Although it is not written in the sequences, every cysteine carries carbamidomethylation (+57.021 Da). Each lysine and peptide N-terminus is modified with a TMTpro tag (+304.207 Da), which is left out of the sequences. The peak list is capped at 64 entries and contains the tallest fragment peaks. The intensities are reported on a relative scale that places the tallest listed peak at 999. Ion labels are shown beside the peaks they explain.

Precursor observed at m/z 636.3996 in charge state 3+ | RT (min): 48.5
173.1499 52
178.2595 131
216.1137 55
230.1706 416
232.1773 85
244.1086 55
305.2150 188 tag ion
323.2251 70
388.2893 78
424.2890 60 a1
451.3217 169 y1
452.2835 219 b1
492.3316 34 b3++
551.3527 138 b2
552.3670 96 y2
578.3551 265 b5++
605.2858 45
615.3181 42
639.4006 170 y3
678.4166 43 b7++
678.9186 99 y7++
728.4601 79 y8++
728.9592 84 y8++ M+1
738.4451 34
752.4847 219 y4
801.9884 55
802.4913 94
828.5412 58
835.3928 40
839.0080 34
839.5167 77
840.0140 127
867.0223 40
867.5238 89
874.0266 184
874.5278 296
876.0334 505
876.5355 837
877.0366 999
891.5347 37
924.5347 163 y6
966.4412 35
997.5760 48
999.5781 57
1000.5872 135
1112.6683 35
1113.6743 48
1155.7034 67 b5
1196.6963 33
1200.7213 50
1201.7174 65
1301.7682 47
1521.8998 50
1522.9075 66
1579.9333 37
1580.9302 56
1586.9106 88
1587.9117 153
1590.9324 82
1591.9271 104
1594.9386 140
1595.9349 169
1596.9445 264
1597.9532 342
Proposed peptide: FVKGDISTK 0.99
PTMs: only the fixed ones | Formula: C69[13C]21H150N14[15N]6O23 | Theoretical neutral mass: 1906.1709 Da | Backbone bonds with an ion: 7 of 8 | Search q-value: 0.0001 | Observed mass: 1906.177 Da | Residues the ladder does not order: G4-D5

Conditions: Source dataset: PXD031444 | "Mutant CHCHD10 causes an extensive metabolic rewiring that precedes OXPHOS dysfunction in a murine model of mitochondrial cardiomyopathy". The material is from Mus musculus. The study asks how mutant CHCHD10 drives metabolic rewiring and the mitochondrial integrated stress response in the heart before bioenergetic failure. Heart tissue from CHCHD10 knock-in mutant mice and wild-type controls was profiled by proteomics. For digestion, trypsin was used. MS instrument: Orbitrap Fusion Lumos | fragmentation: HCD.